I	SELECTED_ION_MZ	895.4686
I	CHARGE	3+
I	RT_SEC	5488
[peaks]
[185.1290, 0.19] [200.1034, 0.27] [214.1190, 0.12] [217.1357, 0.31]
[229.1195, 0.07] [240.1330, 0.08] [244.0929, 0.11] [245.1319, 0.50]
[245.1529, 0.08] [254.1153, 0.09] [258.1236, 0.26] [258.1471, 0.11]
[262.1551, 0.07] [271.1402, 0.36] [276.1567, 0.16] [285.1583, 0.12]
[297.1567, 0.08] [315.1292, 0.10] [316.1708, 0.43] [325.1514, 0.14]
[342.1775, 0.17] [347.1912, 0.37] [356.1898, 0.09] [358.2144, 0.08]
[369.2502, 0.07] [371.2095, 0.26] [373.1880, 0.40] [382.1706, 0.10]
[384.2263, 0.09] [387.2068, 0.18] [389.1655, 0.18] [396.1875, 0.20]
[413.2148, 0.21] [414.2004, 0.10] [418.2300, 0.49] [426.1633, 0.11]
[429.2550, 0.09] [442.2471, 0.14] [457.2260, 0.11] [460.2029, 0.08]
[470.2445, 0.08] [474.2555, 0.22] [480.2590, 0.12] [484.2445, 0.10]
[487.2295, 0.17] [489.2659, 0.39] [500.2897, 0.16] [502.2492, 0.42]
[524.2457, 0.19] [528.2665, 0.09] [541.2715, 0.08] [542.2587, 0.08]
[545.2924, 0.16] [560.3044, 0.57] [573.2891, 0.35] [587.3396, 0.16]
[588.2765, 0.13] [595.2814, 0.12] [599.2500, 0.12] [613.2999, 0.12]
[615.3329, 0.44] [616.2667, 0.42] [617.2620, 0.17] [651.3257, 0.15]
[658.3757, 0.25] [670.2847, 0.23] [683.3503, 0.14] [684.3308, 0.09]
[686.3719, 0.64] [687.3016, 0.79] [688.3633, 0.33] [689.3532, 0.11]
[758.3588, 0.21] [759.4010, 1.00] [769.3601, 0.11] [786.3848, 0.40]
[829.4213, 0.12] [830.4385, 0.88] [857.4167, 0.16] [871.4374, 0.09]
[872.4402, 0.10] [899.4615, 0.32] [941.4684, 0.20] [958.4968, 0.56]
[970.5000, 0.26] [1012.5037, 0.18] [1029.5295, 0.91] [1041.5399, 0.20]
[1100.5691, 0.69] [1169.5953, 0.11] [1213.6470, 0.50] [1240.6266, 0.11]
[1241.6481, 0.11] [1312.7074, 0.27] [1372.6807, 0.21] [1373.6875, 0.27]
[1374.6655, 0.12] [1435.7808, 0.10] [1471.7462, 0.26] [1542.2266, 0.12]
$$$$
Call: LMAWLAPFQNEAVLAAQAAQAAAAEK (prob. 99%)
Formula: C121H190N32O35S
Precursor error: +1.8 ppm
Matched intensity: 64%
Bond coverage: 18 of 25
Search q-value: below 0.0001
Precursor neutral mass: 2683.384 Da
Residues the ladder does not order: L1-M2, P7-A12, E25-K26
Matched peaks: {"759.4010": "y8", "1029.5295": "y11", "830.4385": "y9", "1100.5691": "y12", "686.3719": "b6", "560.3044": "y6", "958.4968": "y10", "1213.6470": "y13", "245.1319": "b2", "418.2300": "y4", "615.3329": "b5", "316.1708": "b3", "502.2492": "b4", "373.1880": "int PFQ", "489.2659": "y5", "347.1912": "y3", "271.1402": "int AAQ", "688.3633": "y7", "217.1357": "a2", "1373.6875": "b12 isotope", "1312.7074": "y14", "200.1034": "int AQ", "1471.7462": "b13", "371.2095": "int AWL", "258.1236": "int AW", "658.3757": "a6", "474.2555": "a4", "1372.6807": "b12", "941.4684": "y10-NH3", "185.1290": "int LA", "1012.5037": "y11-NH3", "389.1655": "int MAW", "342.1775": "int AAQA", "487.2295": "int PFQN", "587.3396": "a5", "276.1567": "y2", "442.2471": "int AWLA", "285.1583": "int AAAA", "214.1190": "int AAA", "258.1471": "y2-H2O", "244.0929": "int NE", "414.2004": "int NEAV", "484.2445": "b4-H2O", "315.1292": "int NEA", "384.2263": "int LAAQ"}

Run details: The digest was prepared with trypsin. The method of fragmentation was HCD.